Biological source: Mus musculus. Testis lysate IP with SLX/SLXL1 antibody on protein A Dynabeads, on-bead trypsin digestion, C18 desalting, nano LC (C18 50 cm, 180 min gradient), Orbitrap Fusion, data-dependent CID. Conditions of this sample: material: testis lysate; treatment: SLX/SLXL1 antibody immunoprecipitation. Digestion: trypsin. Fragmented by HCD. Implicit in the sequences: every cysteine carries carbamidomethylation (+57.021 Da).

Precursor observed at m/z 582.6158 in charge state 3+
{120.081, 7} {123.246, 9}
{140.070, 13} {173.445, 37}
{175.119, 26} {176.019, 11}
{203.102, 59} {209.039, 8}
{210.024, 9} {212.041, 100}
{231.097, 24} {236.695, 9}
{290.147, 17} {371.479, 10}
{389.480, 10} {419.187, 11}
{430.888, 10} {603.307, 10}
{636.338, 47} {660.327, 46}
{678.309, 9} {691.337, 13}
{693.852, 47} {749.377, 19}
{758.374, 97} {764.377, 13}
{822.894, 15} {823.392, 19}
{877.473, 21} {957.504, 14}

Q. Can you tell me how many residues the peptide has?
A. The peptide has 16 residues.

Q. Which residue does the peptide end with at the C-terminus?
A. R, arginine.

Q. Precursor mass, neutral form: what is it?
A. Computed: 1744.826 Da. Method: (m/z − 1.00728) × 3.

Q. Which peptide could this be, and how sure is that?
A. TEEDGRTPSLGALEDR
Confidence: 99%
Also possible: none in contention

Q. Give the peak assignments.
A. 758.374: y14++, 203.102: a2, 636.338: y12++, 693.852: y13++, 660.327: y6, 175.119: y1, 231.097: b2, 823.392: y15++ M+1, 290.147: y2, 822.894: y15++, 957.504: y9, 419.187: y3, 603.307: y5

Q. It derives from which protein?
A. Coiled-coil domain-containing protein 158 (Ccdc158, Q8CDI6), residues 921 to 936.

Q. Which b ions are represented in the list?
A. b2.

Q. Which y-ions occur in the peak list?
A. y1, y2, y3, y5, y6, y9, y12, y13, y14 and y15.